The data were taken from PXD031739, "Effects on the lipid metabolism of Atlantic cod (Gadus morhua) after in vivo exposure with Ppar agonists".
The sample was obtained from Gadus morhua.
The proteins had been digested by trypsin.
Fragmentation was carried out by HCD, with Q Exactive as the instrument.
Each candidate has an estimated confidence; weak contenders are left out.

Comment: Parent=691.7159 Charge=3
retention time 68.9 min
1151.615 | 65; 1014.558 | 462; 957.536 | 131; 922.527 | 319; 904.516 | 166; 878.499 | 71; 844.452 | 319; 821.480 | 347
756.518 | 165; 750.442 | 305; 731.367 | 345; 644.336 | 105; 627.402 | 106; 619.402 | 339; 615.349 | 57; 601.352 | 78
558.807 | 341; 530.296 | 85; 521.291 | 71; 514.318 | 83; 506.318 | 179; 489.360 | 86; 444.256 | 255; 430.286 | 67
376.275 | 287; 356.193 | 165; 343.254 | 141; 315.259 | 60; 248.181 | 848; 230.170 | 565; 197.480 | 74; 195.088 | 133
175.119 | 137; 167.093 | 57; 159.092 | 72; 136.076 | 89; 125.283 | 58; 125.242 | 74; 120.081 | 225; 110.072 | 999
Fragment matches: 175.119: y(1) | 444.256: y(4) | 644.336: y(6) | 731.367: y(7) | 844.452: y(8) | 957.536: y(9) | 1014.558: y(10) | 1151.615: y(11) | 343.254: b(1) | 506.318: b(2) | 619.402: b(3) | 750.442: b(4) | 821.480: b(5) | 922.527: b(6) | 530.296: b(7)^2+ | 558.807: b(8)^2+ | 615.349: b(9)^2+ | 356.193: y(3)-NH3 | 904.516: b(6)-H2O | 521.291: b(7)-H2O^2+ | 315.259: a(1) | 167.093: internal HG-CO | 195.088: internal HG | 110.072: imm(H) | 136.076: imm(Y) | 230.170: intact tag
Leading candidate: (tmt)-IYIMATHGLLSAEAPTR (almost certain)
PTMs: a TMT 6/10/11-plex tag on the N-terminus; Precursor mass error: -1.6 ppm; Cleavages seen: 13 of 16; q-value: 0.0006; Observed mass: 2072.126 Da; Order taken from the database: A12-E13, A14-T16